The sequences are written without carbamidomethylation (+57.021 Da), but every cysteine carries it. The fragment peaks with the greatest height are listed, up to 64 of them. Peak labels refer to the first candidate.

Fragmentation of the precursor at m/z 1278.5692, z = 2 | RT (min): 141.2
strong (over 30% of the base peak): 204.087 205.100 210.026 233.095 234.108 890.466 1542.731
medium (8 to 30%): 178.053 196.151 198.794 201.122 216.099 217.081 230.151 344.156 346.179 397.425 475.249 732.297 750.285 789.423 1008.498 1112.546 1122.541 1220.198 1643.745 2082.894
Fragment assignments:
| m/z | ion |
|---|---|
| 234.108 | y2 +SQ |
| 475.249 | y5 +LGA |
| 789.423 | y7 +KW |
| 890.466 | y8 +T |
| 1542.731 | y13 |
| 1643.745 | y14 +T |
| 233.095 | b2 +TM |
| 346.179 | b3 +I |
| 750.285 | b7 |
| 216.099 | y2-H2O |
| 217.081 | y2-NH3 |
| 344.156 | y4-H2O |
| 205.100 | a2 |
| 201.122 | IS internal |
| 230.151 | TK internal |
Candidate sequences: {"TMISDSDYTEFDNFTKWLGASQ": 0.90}
Explained intensity: 64%
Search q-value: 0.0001
Observed mass: 2555.124 Da
Order taken from the database: T1-M2, S4-D7, E10-F14, K16-W17, L18-A20, S21-Q22

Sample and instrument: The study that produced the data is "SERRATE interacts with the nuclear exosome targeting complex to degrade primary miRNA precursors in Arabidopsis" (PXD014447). Species sampled: Arabidopsis thaliana. Flowers ground in liquid nitrogen, lysed, anti-GFP or anti-FLAG magnetic microbead IP (μMACS), elution, trypsin digestion; nanoLC-MS/MS on EASY-nanoLC-1000 with Q Exactive Plus; Mascot/Proline, spectral counting. The proteins were cleaved with trypsin.